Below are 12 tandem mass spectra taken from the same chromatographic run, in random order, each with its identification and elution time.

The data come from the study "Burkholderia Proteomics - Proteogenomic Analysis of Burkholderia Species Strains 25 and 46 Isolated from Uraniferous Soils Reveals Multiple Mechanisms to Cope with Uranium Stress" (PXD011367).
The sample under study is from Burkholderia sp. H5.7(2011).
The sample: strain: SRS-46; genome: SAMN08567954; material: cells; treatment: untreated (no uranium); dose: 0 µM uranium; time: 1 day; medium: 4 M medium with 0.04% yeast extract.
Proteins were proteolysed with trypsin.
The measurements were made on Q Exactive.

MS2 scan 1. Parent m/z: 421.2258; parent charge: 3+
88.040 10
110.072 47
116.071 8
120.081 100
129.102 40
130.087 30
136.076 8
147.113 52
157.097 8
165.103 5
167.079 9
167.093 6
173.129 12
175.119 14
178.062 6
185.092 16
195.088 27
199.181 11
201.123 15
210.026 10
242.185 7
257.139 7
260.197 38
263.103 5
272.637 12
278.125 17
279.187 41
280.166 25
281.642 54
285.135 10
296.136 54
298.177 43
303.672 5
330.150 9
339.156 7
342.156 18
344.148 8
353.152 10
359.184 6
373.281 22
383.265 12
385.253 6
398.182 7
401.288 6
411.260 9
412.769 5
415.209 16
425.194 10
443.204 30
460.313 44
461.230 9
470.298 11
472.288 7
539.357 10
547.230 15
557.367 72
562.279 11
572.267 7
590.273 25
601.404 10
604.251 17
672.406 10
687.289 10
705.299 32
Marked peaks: {"147.11": "y1 +K", "260.20": "y2 +L", "373.28": "y3 +L", "460.31": "y4 +S", "557.37": "y5 +P", "279.19": "y5^2+", "296.14": "b3 +TGH", "443.20": "b4 +F", "590.27": "b5 +F", "705.30": "b6 +D", "353.15": "b6^2+", "129.10": "y1-18", "130.09": "y1-17", "242.19": "y2-18", "539.36": "y5-18", "278.13": "b3-18", "425.19": "b4-18", "572.27": "b5-18", "687.29": "b6-18", "344.15": "b6-18^2+", "415.21": "a4", "562.28": "a5", "157.10": "int PS-28", "167.09": "int GH-28", "173.13": "int SL-28", "185.09": "int PS", "195.09": "int GH", "201.12": "int SL", "257.14": "int HF-28", "263.10": "int FD", "280.17": "int PSL-18", "285.14": "int HF", "298.18": "int PSL", "342.16": "int GHF", "411.26": "int PSLL", "547.23": "int HFFD", "88.04": "immonium D", "110.07": "immonium H", "120.08": "immonium F"}
Suggested sequence: TGHFFDPSLLK (0.99)
RT: 38.9 min

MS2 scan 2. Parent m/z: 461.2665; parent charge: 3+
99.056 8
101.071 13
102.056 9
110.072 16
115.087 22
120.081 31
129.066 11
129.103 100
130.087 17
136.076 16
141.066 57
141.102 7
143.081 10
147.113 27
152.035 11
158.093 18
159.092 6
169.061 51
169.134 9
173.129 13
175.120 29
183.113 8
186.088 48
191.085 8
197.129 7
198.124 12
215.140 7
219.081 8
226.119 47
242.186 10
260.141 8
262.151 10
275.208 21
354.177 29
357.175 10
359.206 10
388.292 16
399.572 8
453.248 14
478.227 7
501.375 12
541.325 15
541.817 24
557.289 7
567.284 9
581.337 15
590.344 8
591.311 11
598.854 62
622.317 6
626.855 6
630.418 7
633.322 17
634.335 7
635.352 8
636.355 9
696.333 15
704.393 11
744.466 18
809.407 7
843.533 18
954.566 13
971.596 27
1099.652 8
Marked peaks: {"147.11": "y1 +K", "275.21": "y2 +K", "388.29": "y3 +L", "501.38": "y4 +L", "630.42": "y5 +E", "744.47": "y6 +N", "843.53": "y7 +V", "971.60": "y8 +Q", "1099.65": "y9 +Q", "598.85": "y10^2+ +P", "399.57": "y10^3+", "186.09": "b2 +AN", "129.10": "y1-18", "130.09": "y1-17", "954.57": "y8-17", "541.33": "y9-18^2+", "541.82": "y9-17^2+", "590.34": "y10-17^2+", "169.06": "b2-17", "158.09": "a2", "354.18": "int PQQ", "357.18": "int NEL", "453.25": "int PQQV", "696.33": "int PQQVNE", "101.07": "immonium Q", "102.06": "immonium E"}
Suggested sequence: ANPQQVNELLKK (0.99)
RT: 27.7 min

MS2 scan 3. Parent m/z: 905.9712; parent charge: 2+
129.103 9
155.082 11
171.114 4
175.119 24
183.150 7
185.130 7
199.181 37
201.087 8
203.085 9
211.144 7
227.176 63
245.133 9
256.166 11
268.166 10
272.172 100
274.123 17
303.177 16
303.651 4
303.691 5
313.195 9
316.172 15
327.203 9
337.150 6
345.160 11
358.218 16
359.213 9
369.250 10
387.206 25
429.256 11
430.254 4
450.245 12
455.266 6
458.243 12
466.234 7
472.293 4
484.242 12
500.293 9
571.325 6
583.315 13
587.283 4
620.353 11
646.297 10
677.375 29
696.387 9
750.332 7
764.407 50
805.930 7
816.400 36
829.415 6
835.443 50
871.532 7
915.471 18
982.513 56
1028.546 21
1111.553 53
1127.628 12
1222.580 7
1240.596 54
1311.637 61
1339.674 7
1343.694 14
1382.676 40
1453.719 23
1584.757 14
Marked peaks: {"175.12": "y1 +R", "303.18": "y3 +GA", "450.25": "y4 +F", "620.35": "y6 +GL", "677.38": "y7 +G", "764.41": "y8 +S", "835.44": "y9 +A", "982.51": "y10 +F", "1111.55": "y11 +E", "1240.60": "y12 +E", "1311.64": "y13 +A", "1382.68": "y14 +A", "1453.72": "y15 +A", "1584.76": "y16 +M", "227.18": "b2 +IL", "358.22": "b3 +M", "429.26": "b4 +A", "500.29": "b5 +A", "571.33": "b6 +A", "829.42": "b8 +EE", "1222.58": "y12-18", "199.18": "a2", "472.29": "a5", "171.11": "int GL", "201.09": "int AE", "203.09": "int MA", "245.13": "int LM", "274.12": "int MAA", "316.17": "int LMA", "345.16": "int MAAA", "387.21": "int LMAA"}
Suggested sequence: ILMAAAEEFASGGLFGAR (0.99)
RT: 53.5 min

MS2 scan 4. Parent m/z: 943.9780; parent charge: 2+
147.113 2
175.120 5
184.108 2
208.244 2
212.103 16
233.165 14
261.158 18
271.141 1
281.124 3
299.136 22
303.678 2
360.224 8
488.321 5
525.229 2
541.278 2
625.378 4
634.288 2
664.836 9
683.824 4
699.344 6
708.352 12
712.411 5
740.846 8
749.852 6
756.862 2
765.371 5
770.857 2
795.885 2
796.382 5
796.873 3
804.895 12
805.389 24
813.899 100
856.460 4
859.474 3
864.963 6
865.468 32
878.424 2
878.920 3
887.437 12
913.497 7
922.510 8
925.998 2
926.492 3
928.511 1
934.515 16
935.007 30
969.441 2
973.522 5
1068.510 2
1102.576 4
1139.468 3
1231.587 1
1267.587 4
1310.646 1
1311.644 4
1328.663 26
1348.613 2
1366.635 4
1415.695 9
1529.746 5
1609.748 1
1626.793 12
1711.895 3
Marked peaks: {"147.11": "y1 +K", "360.22": "y3 +VN", "488.32": "y4 +K", "625.38": "y5 +H", "712.41": "y6 +S", "859.47": "y7 +F", "973.52": "y8 +N", "1102.58": "y9 +E", "1328.66": "y11 +PE", "664.84": "y11^2+", "1415.70": "y12 +S", "708.35": "y12^2+", "1529.75": "y13 +N", "765.37": "y13^2+", "887.44": "y15^2+ +FP", "261.16": "b2 +IF", "1626.79": "b14", "813.90": "b14^2+", "1310.65": "y11-18", "1311.64": "y11-17", "699.34": "y12-18^2+", "756.86": "y13-17^2+", "878.42": "y15-18^2+", "878.92": "y15-17^2+", "541.28": "b5-18", "1609.75": "b14-17", "804.90": "b14-18^2+", "805.39": "b14-17^2+", "233.17": "a2", "184.11": "int PN-28", "212.10": "int PN", "281.12": "int PNS-18", "299.14": "int PNS", "525.23": "int PNSPE"}
Suggested sequence: IFPNSPEENFSHKVNK (0.99)
RT: 29.2 min

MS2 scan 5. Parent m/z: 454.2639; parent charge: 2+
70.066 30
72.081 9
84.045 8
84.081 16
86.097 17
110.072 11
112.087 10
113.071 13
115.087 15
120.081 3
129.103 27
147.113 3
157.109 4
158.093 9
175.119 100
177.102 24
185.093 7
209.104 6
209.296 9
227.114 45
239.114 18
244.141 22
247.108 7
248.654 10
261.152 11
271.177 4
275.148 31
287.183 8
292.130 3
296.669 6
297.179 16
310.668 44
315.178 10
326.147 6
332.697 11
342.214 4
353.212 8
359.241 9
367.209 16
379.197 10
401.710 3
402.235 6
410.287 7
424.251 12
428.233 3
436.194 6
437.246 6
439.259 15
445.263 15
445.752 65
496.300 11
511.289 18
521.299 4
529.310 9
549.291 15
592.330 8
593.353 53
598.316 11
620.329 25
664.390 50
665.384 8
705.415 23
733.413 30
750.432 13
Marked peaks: {"175.12": "y1 +R", "359.24": "y3 +AI", "496.30": "y4 +H", "248.65": "y4^2+", "664.39": "y6 +PA", "332.70": "y6^2+", "244.14": "b2 +RS", "549.29": "b5 +PAH", "275.15": "b5^2+", "620.33": "b6 +A", "310.67": "b6^2+", "733.41": "b7 +I", "367.21": "b7^2+", "157.11": "y1-18", "158.09": "y1-17", "271.18": "y2-17", "342.21": "y3-17", "227.11": "b2-17", "521.30": "a5", "592.33": "a6", "705.42": "a7", "445.26": "p-18^2+", "445.75": "p-17^2+", "185.09": "int SP", "209.10": "int AH", "70.07": "immonium P", "86.10": "immonium L/I", "110.07": "immonium H", "112.09": "immonium R-17"}
Suggested sequence: RSPAHAIR (0.90)
RT: 17.2 min

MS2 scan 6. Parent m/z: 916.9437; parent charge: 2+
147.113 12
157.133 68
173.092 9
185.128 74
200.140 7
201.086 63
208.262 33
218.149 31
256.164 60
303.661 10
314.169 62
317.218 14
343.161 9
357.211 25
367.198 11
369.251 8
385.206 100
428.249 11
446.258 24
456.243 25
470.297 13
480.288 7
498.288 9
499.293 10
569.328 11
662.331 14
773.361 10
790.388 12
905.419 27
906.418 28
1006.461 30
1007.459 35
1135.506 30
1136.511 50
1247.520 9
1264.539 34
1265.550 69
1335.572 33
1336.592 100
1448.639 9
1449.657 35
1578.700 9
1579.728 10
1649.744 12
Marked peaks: {"147.11": "y1 +K", "218.15": "y2 +A", "317.22": "y3 +V", "446.26": "y4 +E", "662.33": "y6 +SE", "790.39": "y7 +Q", "905.42": "y8 +D", "1006.46": "y9 +T", "1135.51": "y10 +E", "1264.54": "y11 +E", "1335.57": "y12 +A", "185.13": "b2 +AI", "256.16": "b3 +A", "385.21": "b4 +E", "498.29": "b5 +L", "569.33": "b6 +A", "200.14": "y2-18", "428.25": "y4-18", "773.36": "y7-17", "1247.52": "y11-17", "367.20": "b4-18", "480.29": "b5-18", "157.13": "a2", "357.21": "a4", "470.30": "a5", "173.09": "int AE-28", "201.09": "int AE", "314.17": "int IAE", "906.42": "y8 isotope", "1007.46": "y9 isotope"}
Suggested sequence: AIAELAEETDQSEEVAK (0.99)
RT: 35.2 min

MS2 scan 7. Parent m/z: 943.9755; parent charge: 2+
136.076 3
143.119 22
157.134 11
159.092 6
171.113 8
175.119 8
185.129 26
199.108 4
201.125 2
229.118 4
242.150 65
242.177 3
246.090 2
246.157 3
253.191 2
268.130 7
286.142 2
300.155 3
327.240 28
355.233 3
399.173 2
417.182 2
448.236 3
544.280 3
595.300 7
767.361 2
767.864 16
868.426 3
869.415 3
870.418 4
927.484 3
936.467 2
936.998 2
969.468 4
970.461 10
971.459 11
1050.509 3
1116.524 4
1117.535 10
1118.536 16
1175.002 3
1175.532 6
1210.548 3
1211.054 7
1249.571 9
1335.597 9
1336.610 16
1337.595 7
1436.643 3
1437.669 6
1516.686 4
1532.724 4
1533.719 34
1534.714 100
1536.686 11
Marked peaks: {"175.12": "y1 +R", "246.16": "y2 +A", "448.24": "y4 +AM", "595.30": "y5 +F", "868.43": "y7 +C[+57.0215]I", "969.47": "y8 +T", "1116.52": "y9 +F", "1532.72": "y13", "185.13": "b2 +AL", "242.15": "b3 +G", "355.23": "b4 +I", "157.13": "a2", "327.24": "a4", "268.13": "int PTS-18", "286.14": "int PTS", "417.18": "int PTSM"}
Suggested sequence: ALGIPTSMFTC[+57.0215]IFAMAR (0.99)
RT: 57.7 min

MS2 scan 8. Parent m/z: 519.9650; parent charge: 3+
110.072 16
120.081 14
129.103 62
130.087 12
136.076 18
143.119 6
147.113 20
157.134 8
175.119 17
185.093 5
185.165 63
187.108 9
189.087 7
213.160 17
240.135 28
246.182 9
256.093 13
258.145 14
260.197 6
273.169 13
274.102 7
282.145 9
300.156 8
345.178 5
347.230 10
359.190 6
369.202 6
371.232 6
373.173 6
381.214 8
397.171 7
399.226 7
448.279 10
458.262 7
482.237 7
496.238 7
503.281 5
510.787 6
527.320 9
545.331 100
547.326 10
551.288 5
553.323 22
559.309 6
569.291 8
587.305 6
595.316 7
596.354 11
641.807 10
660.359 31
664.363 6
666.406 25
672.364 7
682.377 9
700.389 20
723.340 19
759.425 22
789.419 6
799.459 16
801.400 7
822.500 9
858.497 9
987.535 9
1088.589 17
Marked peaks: {"147.11": "y1 +K", "246.18": "y2 +V", "347.23": "y3 +T", "448.28": "y4 +T", "545.33": "y5 +P", "273.17": "y5^2+", "660.36": "y6 +D", "759.43": "y7 +V", "858.50": "y8 +V", "987.54": "y9 +E", "1088.59": "y10 +T", "213.16": "b2 +VI", "700.39": "b6", "799.46": "b7 +V", "129.10": "y1-18", "130.09": "y1-17", "527.32": "y5-18", "664.36": "y12-18^2+", "682.38": "b6-18", "185.17": "a2", "240.14": "int EK-18", "258.15": "int EK", "282.15": "int PTT-18", "300.16": "int PTT", "371.23": "int IEK", "399.23": "int PTTV", "458.26": "int KTEV"}
Suggested sequence: VIEKTEVVDPTTVK (0.99)
Another precursor seems to contribute: DTGVIALGHR (2+, m/z 519.79): y1 175.12, b3 274.10, y3 369.20, b4 373.17, y5 553.32, y6 666.41, y8 822.50
RT: 28.1 min

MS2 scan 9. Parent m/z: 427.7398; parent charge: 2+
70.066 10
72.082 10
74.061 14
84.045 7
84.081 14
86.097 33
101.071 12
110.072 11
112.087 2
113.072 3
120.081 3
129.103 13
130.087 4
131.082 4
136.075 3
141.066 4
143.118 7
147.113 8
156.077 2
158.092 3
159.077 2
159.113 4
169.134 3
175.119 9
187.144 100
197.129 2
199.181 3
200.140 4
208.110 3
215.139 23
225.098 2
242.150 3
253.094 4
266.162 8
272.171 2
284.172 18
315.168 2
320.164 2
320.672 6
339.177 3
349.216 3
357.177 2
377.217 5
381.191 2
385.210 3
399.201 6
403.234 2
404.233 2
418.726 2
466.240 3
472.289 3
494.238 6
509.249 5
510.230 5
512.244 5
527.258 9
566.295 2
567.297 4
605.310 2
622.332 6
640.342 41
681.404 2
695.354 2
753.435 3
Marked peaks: {"147.11": "y1 +K", "284.17": "y2 +H", "399.20": "y3 +D", "527.26": "y4 +Q", "640.34": "y5 +L", "320.67": "y5^2+", "377.22": "y6^2+ +L", "215.14": "b2 +TL", "129.10": "y1-18", "130.09": "y1-17", "266.16": "y2-18", "381.19": "y3-18", "509.25": "y4-18", "510.23": "y4-17", "622.33": "y5-18", "197.13": "b2-18", "74.06": "a1", "187.14": "a2", "225.10": "int DH-28", "242.15": "int LQ", "253.09": "int DH", "357.18": "int LQD", "494.24": "int LQDH", "84.05": "immonium Q-17", "84.08": "immonium K-17", "86.10": "immonium L/I", "101.07": "immonium Q", "110.07": "immonium H"}
Suggested sequence: TLLQDHK (0.99)
RT: 18.9 min

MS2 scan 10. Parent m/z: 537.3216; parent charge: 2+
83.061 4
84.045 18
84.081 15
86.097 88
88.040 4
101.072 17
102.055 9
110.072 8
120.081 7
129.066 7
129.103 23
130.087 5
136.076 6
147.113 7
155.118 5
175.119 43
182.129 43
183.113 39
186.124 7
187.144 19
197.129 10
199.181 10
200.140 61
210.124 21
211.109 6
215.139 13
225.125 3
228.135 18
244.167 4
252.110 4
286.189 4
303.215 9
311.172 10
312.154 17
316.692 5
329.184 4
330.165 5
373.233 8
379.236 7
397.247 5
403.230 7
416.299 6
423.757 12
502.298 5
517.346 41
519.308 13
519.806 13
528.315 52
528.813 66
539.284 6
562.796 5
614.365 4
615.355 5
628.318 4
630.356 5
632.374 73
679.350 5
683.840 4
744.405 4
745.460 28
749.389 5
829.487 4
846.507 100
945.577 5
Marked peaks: {"175.12": "y1 +R", "303.22": "y2 +K", "416.30": "y3 +I", "517.35": "y4 +T", "632.37": "y5 +D", "316.69": "y5^2+", "745.46": "y6 +I", "373.23": "y6^2+", "846.51": "y7 +T", "423.76": "y7^2+", "945.58": "y8 +V", "228.14": "b2 +QV", "329.18": "b3 +T", "286.19": "y2-17", "614.37": "y5-18", "829.49": "y7-17", "210.12": "b2-18", "211.11": "b2-17", "311.17": "b3-18", "312.15": "b3-17", "539.28": "b5-18", "101.07": "a1", "200.14": "a2", "528.32": "p-18^2+", "528.81": "p-17^2+", "187.14": "int TI-28", "197.13": "int TI-18", "215.14": "int TI", "330.17": "int TID", "84.05": "immonium Q-17", "84.08": "immonium K-17", "86.10": "immonium L/I", "88.04": "immonium D"}
Suggested sequence: QVTIDTIKR (0.99)
RT: 24.6 min

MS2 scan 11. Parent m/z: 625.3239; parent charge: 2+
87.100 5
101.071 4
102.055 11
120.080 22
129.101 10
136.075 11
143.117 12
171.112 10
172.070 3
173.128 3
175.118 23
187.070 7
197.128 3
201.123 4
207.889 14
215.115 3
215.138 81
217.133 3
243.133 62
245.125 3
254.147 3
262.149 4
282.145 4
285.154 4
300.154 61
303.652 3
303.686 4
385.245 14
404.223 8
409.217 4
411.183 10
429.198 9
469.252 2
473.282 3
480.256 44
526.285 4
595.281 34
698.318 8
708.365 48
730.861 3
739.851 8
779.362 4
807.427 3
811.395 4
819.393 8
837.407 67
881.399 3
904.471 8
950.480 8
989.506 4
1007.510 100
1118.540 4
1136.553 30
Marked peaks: {"175.12": "y1 +R", "262.15": "y2 +S", "409.22": "y3 +F", "480.26": "y4 +A", "595.28": "y5 +D", "708.37": "y6 +I", "837.41": "y7 +E", "950.48": "y8 +L", "1007.51": "y9 +G", "1136.55": "y10 +E", "243.13": "b2 +IE", "300.15": "b3 +G", "245.13": "y2-17", "819.39": "y7-18", "989.51": "y9-18", "1118.54": "y10-18", "282.15": "b3-18", "215.14": "a2", "143.12": "int GL-28", "171.11": "int GL", "187.07": "int EG", "429.20": "int EGLE", "102.06": "immonium E", "120.08": "immonium F"}
Suggested sequence: IEGLEIDAFSR (0.99)
RT: 44.1 min

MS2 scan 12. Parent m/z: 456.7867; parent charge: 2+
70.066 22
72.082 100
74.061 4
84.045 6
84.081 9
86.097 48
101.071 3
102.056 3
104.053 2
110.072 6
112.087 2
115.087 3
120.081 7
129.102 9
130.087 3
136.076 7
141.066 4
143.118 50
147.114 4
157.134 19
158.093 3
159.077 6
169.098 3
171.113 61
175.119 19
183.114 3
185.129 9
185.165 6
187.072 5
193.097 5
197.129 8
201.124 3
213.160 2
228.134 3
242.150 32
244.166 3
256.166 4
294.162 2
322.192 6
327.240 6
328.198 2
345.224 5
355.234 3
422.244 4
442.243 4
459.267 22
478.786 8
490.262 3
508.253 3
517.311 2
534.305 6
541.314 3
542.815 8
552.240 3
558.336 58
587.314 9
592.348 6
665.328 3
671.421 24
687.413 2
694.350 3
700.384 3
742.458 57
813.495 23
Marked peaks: {"175.12": "y1 +R", "345.22": "y3 +GI", "459.27": "y4 +N", "558.34": "y5 +V", "671.42": "y6 +I", "742.46": "y7 +A", "813.50": "y8 +A", "171.11": "b2 +VA", "242.15": "b3 +A", "355.23": "b4 +I", "158.09": "y1-17", "328.20": "y3-17", "442.24": "y4-17", "541.31": "y5-17", "143.12": "a2", "327.24": "a4", "157.13": "int AI-28", "185.13": "int AI", "185.17": "int IV-28", "213.16": "int IV", "256.17": "int AAI", "72.08": "immonium V", "86.10": "immonium L/I", "112.09": "immonium R-17"}
Suggested sequence: VAAIVNGIR (0.99)
RT: 29.1 min